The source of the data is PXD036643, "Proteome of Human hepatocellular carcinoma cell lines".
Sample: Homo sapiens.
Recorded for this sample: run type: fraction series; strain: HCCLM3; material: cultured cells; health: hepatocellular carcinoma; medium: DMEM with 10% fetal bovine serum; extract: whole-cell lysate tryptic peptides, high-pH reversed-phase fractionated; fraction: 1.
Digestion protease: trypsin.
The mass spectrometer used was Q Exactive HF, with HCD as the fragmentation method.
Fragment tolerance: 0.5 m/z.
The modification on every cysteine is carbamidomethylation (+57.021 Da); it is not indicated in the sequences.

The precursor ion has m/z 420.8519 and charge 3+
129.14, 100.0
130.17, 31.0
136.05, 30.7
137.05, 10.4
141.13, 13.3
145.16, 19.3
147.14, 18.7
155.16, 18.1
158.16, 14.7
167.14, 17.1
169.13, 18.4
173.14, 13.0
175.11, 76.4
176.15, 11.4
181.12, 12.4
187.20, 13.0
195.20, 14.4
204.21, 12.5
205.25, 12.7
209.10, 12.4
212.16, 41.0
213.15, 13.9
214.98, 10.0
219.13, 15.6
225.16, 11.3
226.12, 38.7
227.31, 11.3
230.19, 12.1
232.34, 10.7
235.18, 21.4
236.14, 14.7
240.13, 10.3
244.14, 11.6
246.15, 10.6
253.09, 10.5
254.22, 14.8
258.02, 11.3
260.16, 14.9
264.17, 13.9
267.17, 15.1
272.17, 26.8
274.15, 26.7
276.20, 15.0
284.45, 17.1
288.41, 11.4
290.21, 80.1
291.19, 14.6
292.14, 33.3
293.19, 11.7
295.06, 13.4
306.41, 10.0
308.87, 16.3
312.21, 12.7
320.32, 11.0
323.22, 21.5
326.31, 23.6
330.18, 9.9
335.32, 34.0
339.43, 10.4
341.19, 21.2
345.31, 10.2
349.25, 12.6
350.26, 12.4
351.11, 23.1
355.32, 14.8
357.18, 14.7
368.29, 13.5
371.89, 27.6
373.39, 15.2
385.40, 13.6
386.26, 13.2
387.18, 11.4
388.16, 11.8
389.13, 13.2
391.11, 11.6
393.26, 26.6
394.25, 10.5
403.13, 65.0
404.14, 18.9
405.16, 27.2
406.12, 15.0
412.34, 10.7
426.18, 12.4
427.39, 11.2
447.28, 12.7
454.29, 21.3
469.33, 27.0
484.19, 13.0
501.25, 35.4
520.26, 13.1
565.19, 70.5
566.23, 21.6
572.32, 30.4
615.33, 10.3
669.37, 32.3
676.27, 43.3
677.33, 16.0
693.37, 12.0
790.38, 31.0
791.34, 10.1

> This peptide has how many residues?
10 residues long.

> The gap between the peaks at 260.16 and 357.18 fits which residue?
With a residue mass of 97.05, proline (P) matches the gap of 97.02.

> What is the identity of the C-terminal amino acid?
Arginine (R).

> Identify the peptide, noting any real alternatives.
MKPNPQCDDR - secure, 99%

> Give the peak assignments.
175.11  y1
260.16  b2
272.17  y2-H2O
290.21  y2
357.18  b3
388.16  y3-NH3
405.16  y3
501.25  y8^2+
565.19  y4
566.23  y4 M+1
790.38  y6
791.34  y6 M+1

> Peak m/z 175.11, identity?
The signal at m/z 175.11 is annotated y1: the last residue (R), charge 1+.

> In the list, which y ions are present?
y1, y2, y3, y4, y6 and y8.

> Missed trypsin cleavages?
No.